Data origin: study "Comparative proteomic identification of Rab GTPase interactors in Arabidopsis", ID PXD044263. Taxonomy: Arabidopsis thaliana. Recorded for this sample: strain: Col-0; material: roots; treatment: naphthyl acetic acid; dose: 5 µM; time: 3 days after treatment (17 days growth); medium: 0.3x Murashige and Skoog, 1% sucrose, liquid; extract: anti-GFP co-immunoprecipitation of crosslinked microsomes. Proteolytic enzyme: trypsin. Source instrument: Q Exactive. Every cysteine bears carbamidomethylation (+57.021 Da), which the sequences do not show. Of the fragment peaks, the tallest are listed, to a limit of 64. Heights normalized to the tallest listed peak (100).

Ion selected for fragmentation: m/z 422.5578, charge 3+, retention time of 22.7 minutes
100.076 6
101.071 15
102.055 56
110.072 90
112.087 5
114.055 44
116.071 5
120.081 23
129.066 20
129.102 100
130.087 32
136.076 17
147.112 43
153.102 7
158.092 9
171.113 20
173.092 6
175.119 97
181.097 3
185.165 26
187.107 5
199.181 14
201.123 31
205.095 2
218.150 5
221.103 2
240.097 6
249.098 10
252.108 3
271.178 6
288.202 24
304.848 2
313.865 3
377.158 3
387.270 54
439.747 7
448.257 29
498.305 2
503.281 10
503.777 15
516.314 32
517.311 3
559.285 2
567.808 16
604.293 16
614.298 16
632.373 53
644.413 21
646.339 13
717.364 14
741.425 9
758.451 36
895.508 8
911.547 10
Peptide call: (+42.01)-AEQHNKEVIR, probability 99%
Mods: acetylation on the N-terminus
Calculated mass: 1264.6524 Da
Mass error: -0.7 ppm
Matched intensity: 53%
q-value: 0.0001
Neutral mass: 1264.652 Da
Annotated peaks: y1 +R = 175.119 | y2 +I = 288.202 | y3 +V = 387.270 | y4 +E = 516.314 | y5 +K = 644.413 | y6 +N = 758.451 | y7 +H = 895.508 | y7^2+ = 448.257 | b1 +(+42.01)-A = 114.055 | y1-17 = 158.092 | y2-17 = 271.178 | y4-18 = 498.305 | y6-17 = 741.425 | y7-17^2+ = 439.747 | y8-18^2+ = 503.281 | y8-17^2+ = 503.777 | y9-18^2+ = 567.808 | int. HN = 252.108 | Q immonium = 101.071 | E immonium = 102.055 | H immonium = 110.072 | R-17 immonium = 112.087